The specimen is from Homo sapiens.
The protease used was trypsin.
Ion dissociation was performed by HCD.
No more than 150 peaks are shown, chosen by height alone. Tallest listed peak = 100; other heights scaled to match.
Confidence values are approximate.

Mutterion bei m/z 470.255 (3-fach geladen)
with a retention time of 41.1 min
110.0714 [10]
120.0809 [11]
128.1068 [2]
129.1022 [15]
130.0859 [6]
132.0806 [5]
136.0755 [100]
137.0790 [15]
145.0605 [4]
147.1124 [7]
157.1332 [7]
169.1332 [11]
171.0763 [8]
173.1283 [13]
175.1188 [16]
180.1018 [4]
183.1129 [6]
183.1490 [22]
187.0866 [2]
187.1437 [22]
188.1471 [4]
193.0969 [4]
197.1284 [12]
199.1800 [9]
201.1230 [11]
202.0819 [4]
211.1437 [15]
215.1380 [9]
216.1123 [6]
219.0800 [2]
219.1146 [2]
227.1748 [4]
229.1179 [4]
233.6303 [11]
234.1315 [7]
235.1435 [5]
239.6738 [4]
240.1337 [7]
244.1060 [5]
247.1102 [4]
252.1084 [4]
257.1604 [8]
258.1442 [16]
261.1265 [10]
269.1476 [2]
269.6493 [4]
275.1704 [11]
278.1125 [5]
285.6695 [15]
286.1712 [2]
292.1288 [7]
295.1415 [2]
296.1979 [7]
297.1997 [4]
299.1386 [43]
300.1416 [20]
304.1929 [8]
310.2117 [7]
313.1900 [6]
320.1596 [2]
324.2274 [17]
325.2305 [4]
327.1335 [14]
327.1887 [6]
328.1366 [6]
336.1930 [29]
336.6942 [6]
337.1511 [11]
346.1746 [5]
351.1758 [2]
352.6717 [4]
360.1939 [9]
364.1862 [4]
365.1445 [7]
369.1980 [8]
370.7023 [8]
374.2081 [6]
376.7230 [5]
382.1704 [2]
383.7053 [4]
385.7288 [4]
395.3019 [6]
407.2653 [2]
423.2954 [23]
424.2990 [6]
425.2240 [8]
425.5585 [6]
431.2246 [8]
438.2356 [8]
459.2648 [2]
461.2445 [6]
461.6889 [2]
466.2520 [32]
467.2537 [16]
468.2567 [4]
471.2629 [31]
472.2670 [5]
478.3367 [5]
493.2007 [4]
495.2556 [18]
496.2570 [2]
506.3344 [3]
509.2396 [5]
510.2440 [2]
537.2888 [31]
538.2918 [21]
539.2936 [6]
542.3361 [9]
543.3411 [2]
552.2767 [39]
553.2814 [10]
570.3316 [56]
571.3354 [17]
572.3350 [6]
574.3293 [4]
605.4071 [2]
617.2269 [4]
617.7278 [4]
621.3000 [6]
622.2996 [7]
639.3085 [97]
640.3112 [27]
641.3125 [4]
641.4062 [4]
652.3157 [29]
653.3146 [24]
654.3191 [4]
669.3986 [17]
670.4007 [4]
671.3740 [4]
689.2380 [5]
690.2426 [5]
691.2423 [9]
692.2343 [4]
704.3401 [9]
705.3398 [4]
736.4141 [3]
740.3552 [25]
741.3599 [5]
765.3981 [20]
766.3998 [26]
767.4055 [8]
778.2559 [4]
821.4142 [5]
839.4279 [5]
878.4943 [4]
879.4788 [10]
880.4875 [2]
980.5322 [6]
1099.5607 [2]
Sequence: VPILM[Oxidation]VTSGGYQK (99%)
Modifications: oxidation on M5; Molecular formula: C63H105N15O19S; Backbone bonds with an ion: 11 of 12; Protein match: Histone deacetylase 11 (HDAC11, Q96DB2); Precursor neutral mass: 1407.743 Da
What each peak is: 129.10 y(1)-H2O, 130.09 y(1)-NH3, 136.08 imm(Y), 137.08 imm(Y) iso1, 147.11 y(1), 169.13 a(2), 197.13 b(2), 202.08 int. SGG, 257.16 y(2)-H2O, 258.14 y(2)-NH3, 275.17 y(2), 278.11 int. GGY, 310.21 b(3), 320.16 y(6)²⁺, 324.23 int. PIL, 325.23 int. PIL iso1, 360.19 int. LM[Oxidation]V, 365.14 int. SGGY, 374.21 int. ILM[Oxidation], 395.30 a(4), 423.30 b(4), 424.30 b(4) iso1, 438.24 y(3), 461.24 int. LM[Oxidation]VT, 471.26 int. PILM[Oxidation], 472.27 int. PILM[Oxidation] iso1, 495.26 y(4), 496.26 y(4) iso1, 506.33 b(5)-CH4SO, 542.34 a(5), 543.34 a(5) iso1, 552.28 y(5), 553.28 y(5) iso1, 570.33 b(5), 571.34 b(5) iso1, 572.34 b(5) iso2, 621.30 y(6)-H2O, 639.31 y(6), 640.31 y(6) iso1, 641.31 y(6) iso2, 641.41 a(6), 669.40 b(6), 670.40 b(6) iso1, 671.37 int. PILM[Oxidation]VT, 740.36 y(7), 741.36 y(7) iso1, 821.41 y(8)-H2O, 839.43 y(8)